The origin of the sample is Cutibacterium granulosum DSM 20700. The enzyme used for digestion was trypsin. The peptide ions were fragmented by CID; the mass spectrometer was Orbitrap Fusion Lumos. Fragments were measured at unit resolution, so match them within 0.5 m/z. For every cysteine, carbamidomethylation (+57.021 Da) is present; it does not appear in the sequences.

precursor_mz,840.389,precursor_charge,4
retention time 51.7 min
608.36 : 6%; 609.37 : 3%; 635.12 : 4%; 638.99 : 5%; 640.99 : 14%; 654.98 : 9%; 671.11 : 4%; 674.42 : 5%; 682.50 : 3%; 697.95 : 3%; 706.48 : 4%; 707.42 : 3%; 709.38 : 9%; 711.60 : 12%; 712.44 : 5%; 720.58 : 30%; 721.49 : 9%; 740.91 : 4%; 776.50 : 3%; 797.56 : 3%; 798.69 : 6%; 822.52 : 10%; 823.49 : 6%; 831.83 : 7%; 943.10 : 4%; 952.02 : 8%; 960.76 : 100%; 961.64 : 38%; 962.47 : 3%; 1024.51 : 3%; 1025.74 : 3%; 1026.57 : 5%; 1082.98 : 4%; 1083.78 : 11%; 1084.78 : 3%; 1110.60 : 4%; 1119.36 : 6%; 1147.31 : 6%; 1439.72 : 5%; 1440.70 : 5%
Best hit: VHDSVYYCVANMPGAVPHTSTYSLTNSTMR (90%)
Mods: only the fixed ones; Theoretical neutral mass: 3357.5217 Da; Matched intensity: 59%; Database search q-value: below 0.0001; Protein match: Alanine dehydrogenase (H641_02918, U1F0M3); Species: Cutibacterium granulosum; Residues whose order the peaks leave open: V1-C8, V9-N11, P13-G14, A15-V16, P17-S23, N26-R30
Explained peaks: 960.76 (y18++) | 720.58 (b12++) | 640.99 (y18+++) | 711.60 (b12-H2O++) | 822.52 (y7) | 709.38 (y6) | 654.98 (b11++) | 608.36 (y5) | 823.49 (y7 isotope) | 798.69 (y14++) | 1439.72 (b12) | 1440.70 (b12 isotope) | 1024.51 (b8) | 797.56 (b14++) | 609.37 (y5 isotope)